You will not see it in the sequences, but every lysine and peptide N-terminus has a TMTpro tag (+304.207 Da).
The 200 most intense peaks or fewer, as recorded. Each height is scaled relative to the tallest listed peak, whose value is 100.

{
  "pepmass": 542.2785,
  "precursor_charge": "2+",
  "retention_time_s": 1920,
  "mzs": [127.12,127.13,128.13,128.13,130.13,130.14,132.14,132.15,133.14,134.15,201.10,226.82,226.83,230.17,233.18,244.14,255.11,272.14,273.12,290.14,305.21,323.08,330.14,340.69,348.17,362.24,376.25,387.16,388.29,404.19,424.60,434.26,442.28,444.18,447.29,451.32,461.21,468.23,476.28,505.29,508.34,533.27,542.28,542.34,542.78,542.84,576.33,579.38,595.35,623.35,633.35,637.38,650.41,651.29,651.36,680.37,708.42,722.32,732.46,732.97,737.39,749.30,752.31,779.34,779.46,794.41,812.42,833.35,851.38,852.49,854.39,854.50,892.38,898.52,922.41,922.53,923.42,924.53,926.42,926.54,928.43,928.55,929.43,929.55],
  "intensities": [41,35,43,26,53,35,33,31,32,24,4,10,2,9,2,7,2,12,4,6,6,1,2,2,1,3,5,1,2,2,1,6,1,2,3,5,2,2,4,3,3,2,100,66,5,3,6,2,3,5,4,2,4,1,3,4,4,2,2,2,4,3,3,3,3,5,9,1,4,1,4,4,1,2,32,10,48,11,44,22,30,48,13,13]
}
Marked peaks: 290.14 -> y2, 404.19 -> y4, 461.21 -> y5, 722.32 -> y8, 362.24 -> b1, 476.28 -> b3, 623.35 -> b4, 680.37 -> b5, 737.39 -> b6, 794.41 -> b7, 272.14 -> y2-H2O, 273.12 -> y2-NH3, 330.14 -> y3-NH3, 387.16 -> y4-NH3, 444.18 -> y5-NH3, 595.35 -> a4, 533.27 -> prec-H2O 2+, 542.28 -> prec 2+, 305.21 -> whole tag, 127.12 -> reporter, 127.13 -> reporter, 128.13 -> reporter, 128.13 -> reporter, 130.13 -> reporter, 130.14 -> reporter, 132.14 -> reporter, 132.15 -> reporter, 133.14 -> reporter, 134.15 -> reporter, 542.78 -> prec 2+ isotope
Likeliest peptide: GGGFGGGN(deam)R (0.80); anything else (0.20)
Neutral mass: 1082.542 Da

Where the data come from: Enzyme used for proteolysis: trypsin. MS/MS acquired on Orbitrap Fusion Lumos.